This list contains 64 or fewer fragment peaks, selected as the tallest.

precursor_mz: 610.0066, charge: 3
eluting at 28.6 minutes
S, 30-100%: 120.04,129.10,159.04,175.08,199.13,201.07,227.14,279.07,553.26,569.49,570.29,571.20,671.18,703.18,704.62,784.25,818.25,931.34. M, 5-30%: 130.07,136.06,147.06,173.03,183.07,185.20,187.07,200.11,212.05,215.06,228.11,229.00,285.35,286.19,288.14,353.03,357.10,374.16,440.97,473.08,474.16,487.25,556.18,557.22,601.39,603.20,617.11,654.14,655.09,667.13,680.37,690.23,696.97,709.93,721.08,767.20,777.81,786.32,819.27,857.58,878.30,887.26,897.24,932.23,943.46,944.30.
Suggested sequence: DLKAENLLLDSELNIK, almost certain, 99%
Molecular formula: C80H138N20O28; Error: -0.5 ppm; Share of listed intensity explained: 31%; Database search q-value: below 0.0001; Source protein: MAP/microtubule affinity-regulating kinase 3 (par-1, A1ZBL9); Position in protein: 375-390; Residues the ladder does not order: D1-L2, A4-E5, N6-L7, S11-E12, N14-I15
Peaks accounted for:
| m/z | ion |
|---|---|
| 931.34 | y8 |
| 818.25 | y7 |
| 784.25 | b7 |
| 279.07 | b5 2+ |
| 703.18 | y6 |
| 671.18 | b6 or b12 2+ |
| 201.07 | a2 |
| 767.20 | b7-NH3 |
| 147.06 | y1 |
| 229.00 | b2 |
| 374.16 | y3 |
| 654.14 | b6-NH3 |
| 557.22 | b5 |
| 819.27 | y7 iso1 |
| 932.23 | y8 iso1 |
| 487.25 | y4 |
| 357.10 | b3 |

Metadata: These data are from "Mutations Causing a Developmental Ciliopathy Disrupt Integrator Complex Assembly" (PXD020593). Species listed for the study: Drosophila melanogaster and Homo sapiens. The sample: strain: S2. Protease: trypsin. The measurements were made on Orbitrap Fusion. Fragment m/z values are accurate only to about 0.5.